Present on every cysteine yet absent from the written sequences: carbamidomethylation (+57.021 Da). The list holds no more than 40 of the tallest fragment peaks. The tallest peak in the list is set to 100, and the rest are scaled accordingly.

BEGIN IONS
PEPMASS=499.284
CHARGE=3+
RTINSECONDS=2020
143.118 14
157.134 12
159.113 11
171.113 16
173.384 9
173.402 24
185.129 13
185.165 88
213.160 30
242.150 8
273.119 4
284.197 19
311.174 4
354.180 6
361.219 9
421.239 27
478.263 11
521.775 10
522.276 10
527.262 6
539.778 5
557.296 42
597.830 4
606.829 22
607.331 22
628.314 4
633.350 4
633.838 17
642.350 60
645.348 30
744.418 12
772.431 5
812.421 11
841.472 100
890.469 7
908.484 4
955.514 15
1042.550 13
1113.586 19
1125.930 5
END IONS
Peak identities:
- 361.219: y3+
- 645.348: y5+
- 744.418: y6+
- 841.472: y7+
- 421.239: y7++
- 955.514: y8+
- 478.263: y8++
- 1042.550: y9+
- 521.775: y9++
- 1113.586: y10+
- 557.296: y10++
- 606.829: y11++
- 642.350: y12++
- 213.160: b2+
- 284.197: b3+
- 628.314: y5-NH3+
- 597.830: y11-H2O++
- 633.350: y12-H2O++
- 633.838: y12-NH3++
- 185.165: a2+
- 143.118: internal AV-CO
- 157.134: internal IA-CO
- 171.113: internal AV
- 185.129: internal IA
- 242.150: internal AVA
- 273.119: internal ASN
- 311.174: internal NPV
- 522.276: y9++ isotope
- 607.331: y11++ isotope
Shortlist:
  VIAVASNPVFHSVR, probability 0.99
Modified residues: none; Share of listed intensity explained: 87%; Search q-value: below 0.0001; Protein's organism: Ferrimicrobium acidiphilum; Measured neutral mass: 1494.830 Da; Residues whose order the peaks leave open: V1-I2, F10-H11, S12-R14

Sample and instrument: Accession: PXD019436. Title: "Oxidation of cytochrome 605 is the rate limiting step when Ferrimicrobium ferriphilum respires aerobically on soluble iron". This one is from Ferrimicrobium acidiphilum DSM 19497. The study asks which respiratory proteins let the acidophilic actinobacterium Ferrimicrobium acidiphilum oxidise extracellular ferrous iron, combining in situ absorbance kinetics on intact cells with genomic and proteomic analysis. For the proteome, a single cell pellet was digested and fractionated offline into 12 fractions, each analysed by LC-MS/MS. Conditions of this sample: run type: fraction series; strain: DSM 19497; material: cells; fraction: basic reverse phase fraction 02. Proteins were proteolysed with trypsin. MS instrument: Orbitrap Fusion | fragmentation: HCD.